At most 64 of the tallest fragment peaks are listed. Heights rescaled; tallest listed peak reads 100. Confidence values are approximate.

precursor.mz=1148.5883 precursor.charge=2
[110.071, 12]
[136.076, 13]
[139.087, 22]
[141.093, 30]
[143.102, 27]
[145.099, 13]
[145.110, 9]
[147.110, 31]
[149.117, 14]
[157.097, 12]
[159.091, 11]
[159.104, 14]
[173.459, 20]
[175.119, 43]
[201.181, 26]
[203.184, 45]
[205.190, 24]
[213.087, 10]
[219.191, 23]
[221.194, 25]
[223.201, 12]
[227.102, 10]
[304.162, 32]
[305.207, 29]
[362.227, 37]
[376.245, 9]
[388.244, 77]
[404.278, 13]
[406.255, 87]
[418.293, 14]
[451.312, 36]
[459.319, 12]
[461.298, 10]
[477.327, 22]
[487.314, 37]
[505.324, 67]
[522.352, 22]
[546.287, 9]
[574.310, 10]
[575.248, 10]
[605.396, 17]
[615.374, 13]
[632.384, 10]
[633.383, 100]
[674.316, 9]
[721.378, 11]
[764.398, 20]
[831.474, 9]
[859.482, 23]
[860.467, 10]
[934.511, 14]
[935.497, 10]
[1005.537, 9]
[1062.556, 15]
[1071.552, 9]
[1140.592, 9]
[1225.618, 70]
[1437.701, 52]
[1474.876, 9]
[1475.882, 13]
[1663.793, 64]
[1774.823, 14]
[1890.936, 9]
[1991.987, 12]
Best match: [iTRAQ8plex]-TVQPEPDYGAAVAFLEER 99%
Theoretical neutral mass: 2295.1690 Da | Residues whose order the peaks leave open: P4-E5, P6-D7, A11-V12, A13-F14, L15-E16
Labelled peaks:
- imm Y, 136.076
- y1, 175.119
- internal-PD, 213.087
- internal-PE, 227.102
- y2, 304.162
- b1, 406.255
- a2, 477.327
- b2-H2O, 487.314
- b2, 505.324
- y4, 546.287
- internal-PDYGAA, 575.248
- a3, 605.396
- b3-H2O, 615.374
- b3, 633.383
- y6, 764.398
- b5, 859.482
- y8, 934.511
- y9, 1005.537
- y10, 1062.556
- b7, 1071.552
- y11, 1225.618
- y13, 1437.701
- y15, 1663.793
- y16-NH3, 1774.823
- y17, 1890.936

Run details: Sample species: Sus scrofa domesticus. Sample details: run type: fraction series; strain: Duroc x Landrace x Large White crossbred; material: longissimus dorsi skeletal muscle; multiplexed diets: control (1.31% lysine), lysine deficiency (0.83% lysine), lysine rescue, pooled reference; fraction: 12. Proteolysis: trypsin. Peptides were fragmented with HCD and the spectra were recorded on Orbitrap Fusion.